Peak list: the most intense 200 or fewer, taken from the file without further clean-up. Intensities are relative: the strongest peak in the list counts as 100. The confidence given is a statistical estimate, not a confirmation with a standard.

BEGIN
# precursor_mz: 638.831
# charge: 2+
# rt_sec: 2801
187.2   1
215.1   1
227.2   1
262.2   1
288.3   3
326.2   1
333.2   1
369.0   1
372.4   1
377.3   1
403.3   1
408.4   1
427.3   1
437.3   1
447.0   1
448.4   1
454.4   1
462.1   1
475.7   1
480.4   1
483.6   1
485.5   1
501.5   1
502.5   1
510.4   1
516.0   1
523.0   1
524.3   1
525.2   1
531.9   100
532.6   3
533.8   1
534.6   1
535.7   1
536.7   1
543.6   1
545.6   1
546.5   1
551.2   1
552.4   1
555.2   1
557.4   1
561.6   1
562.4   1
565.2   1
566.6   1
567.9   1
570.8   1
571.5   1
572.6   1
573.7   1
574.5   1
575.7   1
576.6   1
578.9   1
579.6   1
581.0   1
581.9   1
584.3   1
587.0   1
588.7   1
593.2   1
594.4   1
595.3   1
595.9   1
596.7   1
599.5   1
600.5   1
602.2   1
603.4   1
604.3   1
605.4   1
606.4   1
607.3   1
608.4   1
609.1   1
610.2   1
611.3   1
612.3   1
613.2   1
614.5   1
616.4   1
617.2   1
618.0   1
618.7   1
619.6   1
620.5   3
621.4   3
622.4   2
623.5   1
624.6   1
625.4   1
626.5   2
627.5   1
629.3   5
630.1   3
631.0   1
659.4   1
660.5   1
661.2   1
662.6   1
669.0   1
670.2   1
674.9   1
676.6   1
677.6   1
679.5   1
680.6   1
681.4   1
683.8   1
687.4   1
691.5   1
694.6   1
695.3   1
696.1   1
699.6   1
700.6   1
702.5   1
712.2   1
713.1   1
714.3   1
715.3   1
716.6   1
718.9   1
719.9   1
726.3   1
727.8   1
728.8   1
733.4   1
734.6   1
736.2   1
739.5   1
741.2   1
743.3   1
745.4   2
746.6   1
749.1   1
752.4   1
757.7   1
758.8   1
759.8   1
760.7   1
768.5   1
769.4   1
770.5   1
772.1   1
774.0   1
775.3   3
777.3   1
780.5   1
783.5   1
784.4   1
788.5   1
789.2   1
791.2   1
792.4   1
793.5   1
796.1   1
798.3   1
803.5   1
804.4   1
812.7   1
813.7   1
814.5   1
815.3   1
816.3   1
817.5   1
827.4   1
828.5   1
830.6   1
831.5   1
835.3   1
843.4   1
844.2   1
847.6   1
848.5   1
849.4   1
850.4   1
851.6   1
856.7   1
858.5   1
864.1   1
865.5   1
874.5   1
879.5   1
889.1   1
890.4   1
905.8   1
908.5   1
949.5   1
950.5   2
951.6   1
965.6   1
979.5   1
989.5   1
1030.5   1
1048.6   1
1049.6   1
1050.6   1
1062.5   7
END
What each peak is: 288.3: y2; 1062.5: y9; 531.9: y9²⁺; 775.3: b7
What it could be:
1. TLPGYENVDLR (99%)
Calculated monoisotopic mass: 1275.6459 Da | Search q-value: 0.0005 | Observed mass: 1275.647 Da | Order not fixed by the main ion series: T1-L2, P3-N7, V8-D9, L10-R11

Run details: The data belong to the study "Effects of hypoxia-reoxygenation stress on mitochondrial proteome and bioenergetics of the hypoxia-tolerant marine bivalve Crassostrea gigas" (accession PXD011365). The sample material stems from Magallana gigas. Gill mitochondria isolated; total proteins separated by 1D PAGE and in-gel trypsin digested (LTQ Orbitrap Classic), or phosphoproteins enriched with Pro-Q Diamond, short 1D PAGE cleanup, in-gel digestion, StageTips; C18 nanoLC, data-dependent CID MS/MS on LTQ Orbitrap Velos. Experimental condition: material: gill mitochondria. Digestion: trypsin. Peptides were fragmented with CID. Expect fragment mass errors of up to 0.5 m/z.